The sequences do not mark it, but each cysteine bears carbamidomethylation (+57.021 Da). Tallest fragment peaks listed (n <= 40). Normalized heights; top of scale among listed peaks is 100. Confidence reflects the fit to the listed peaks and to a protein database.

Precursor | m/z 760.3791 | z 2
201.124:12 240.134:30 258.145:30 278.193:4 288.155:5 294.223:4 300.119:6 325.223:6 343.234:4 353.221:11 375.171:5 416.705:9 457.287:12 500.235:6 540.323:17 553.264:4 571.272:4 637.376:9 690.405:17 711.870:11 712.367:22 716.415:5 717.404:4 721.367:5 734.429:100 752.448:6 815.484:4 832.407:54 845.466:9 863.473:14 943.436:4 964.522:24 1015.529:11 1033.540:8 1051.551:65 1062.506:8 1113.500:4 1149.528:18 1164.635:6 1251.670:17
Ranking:
1. AVSISTEPPT[Phospho]YLR[Label:13C(6)]	near certain
Calculated mass: 1518.7427 Da; Intensity explained: 76%; Cleavages seen: 6 of 12; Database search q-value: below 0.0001; Protein match: SWI/SNF-related matrix-associated actin-dependent regulator of chromatin subfamily B member 1 (SMARCB1, Q12824); Protein's organism: Homo sapiens; Order not fixed by the main ion series: A1-S3, T6-E7, P8-T10, L12-R13
Marked peaks:
* 294.22 = y2
* 457.29 = y3
* 832.41 = y6
* 416.71 = y6++
* 1062.51 = y8
* 1149.53 = y9
* 258.15 = b3
* 540.32 = y4-H3PO4
* 637.38 = y5-H3PO4
* 734.43 = y6-H3PO4
* 863.47 = y7-H3PO4
* 943.44 = y7-H2O
* 964.52 = y8-H3PO4
* 1051.55 = y9-H3PO4
* 1164.64 = y10-H3PO4
* 1251.67 = y11-H3PO4
* 240.13 = b3-H2O
* 353.22 = b4-H2O
* 201.12 = int. SI
* 288.16 = int. SIS

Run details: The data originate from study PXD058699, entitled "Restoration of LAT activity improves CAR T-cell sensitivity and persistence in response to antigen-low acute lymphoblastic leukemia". The origin of the sample is Homo sapiens. Conditions of this sample: strain: Jurkat (CD22BBz CAR clone) co-incubated with NALM6; material: cells; time: 15 min co-incubation; extract: phosphopeptides (TiO2 and Fe-NTA enrichment); fraction: high pH fraction 5. Cleavage enzyme: trypsin. Acquired on Q Exactive HF-X with HCD.